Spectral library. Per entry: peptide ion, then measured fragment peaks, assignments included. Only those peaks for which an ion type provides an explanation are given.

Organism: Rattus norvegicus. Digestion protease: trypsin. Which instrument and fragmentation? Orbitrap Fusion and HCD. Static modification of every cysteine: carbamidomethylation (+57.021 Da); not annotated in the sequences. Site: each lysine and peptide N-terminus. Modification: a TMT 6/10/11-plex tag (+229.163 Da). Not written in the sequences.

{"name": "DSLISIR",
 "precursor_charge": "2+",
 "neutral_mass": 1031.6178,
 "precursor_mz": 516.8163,
 "peakList": [[157.108,2,"y1-18"],[158.092,16,"y1-17"],[173.129,27,"int. SL-28"],[175.119,69,"y1"],[201.124,11,"int. SL"],[230.170,17,"cleaved tag"],[271.177,13,"y2-17"],[288.203,8,"y2"],[296.197,3,"int. SLI-18"],[314.208,3,"int. SLI"],[345.198,23,"b1"],[357.225,2,"y3-18"],[358.209,13,"y3-17"],[375.236,10,"y3"],[401.240,3,"int. SLIS"],[404.235,8,"a2"],[414.219,3,"b2-18"],[432.230,37,"b2"],[471.293,4,"y4-17"],[488.320,8,"y4"],[507.812,16,"precursor-18^2"],[527.303,6,"b3-18"],[545.314,100,"b3"],[601.404,8,"y5"],[630.403,12,"a4"],[658.398,60,"b4"],[670.425,5,"y6-18"],[688.435,79,"y6"],[717.435,10,"a5"],[727.419,39,"b5-18"],[745.430,66,"b5"],[830.519,3,"a6"],[840.503,4,"b6-18"],[858.515,3,"b6"]]}
Confidence in the match: 99%

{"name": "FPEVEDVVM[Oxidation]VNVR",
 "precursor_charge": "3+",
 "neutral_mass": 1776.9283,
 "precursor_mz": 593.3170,
 "peakList": [[120.081,26,"immonium F"],[175.119,15,"y1"],[230.170,91,"cleaved tag"],[344.145,10,"int. VED"],[349.244,17,"a1"],[371.204,9,"y3-17"],[377.239,62,"b1"],[388.231,15,"y3"],[487.299,28,"y4"],[570.336,55,"y5-64"],[575.340,15,"a3"],[603.334,100,"b3"],[634.334,28,"y5"],[669.404,61,"y6-64"],[674.407,12,"a4"],[702.402,44,"b4"],[733.402,18,"y6"],[768.472,15,"y7-64"],[831.445,11,"b5"],[883.499,20,"y8-64"],[946.472,75,"b6"],[1012.541,7,"y9-64"],[1045.540,9,"b7"]]}
Confidence in the match: 99%

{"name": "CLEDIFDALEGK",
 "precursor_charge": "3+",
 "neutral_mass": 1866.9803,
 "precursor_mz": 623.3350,
 "peakList": [[120.081,28,"immonium F"],[215.139,2,"int. LE-28"],[217.152,1,"y2^2"],[227.066,2,"int. ED-18"],[230.170,12,"cleaved tag"],[235.108,2,"int. FD-28"],[243.134,2,"int. LE"],[245.077,2,"int. ED"],[263.103,13,"int. FD"],[334.140,2,"int. FDA"],[362.207,2,"a1"],[376.187,2,"int. DIF"],[376.277,9,"y1"],[390.202,11,"b1"],[433.298,55,"y2"],[475.291,2,"a2"],[503.286,11,"b2"],[544.331,7,"y3-18"],[562.341,46,"y3"],[604.334,2,"a3"],[632.329,13,"b3"],[675.425,11,"y4"],[729.345,2,"b4-18"],[746.462,4,"y5"],[747.355,100,"b4"],[832.445,3,"a5"],[842.430,2,"b5-18"],[860.440,35,"b5"],[861.491,2,"y6"],[1007.508,3,"b6"],[1122.534,19,"b7"],[1193.572,5,"b8"]]}
Confidence in the match: 99%